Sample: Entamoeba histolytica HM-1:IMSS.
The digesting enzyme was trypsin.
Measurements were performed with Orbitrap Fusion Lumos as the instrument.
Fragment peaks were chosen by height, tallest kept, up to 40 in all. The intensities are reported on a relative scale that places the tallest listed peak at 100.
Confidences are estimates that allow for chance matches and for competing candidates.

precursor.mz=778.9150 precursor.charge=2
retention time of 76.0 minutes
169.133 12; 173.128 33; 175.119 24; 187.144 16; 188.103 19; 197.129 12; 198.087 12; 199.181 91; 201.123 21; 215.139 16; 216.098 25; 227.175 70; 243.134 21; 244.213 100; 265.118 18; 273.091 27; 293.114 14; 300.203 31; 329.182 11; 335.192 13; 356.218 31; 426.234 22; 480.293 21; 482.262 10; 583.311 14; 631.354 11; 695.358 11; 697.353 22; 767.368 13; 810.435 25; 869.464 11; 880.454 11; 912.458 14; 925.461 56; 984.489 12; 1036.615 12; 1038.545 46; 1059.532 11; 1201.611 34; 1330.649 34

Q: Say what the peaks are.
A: 335.192 y3, 482.262 y4, 583.311 y5, 697.353 y6, 810.435 y7, 925.461 y8, 1038.545 y9, 1201.611 y10, 1330.649 y11, 227.175 b2, 356.218 b3, 199.181 a2, 188.103 internal NT-CO, 198.087 internal NT-H2O, 215.139 internal LE-CO, 216.098 internal NT, 243.134 internal LE, 265.118 internal EY-CO, 293.114 internal EY, 329.182 internal LNT

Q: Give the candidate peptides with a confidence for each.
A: LLEYIDLNTFSTK, probability 0.99

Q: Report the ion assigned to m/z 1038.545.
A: m/z 1038.545 represents y9, namely the last 9 residues (IDLNTFSTK), charge 1+.

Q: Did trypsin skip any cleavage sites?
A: None present.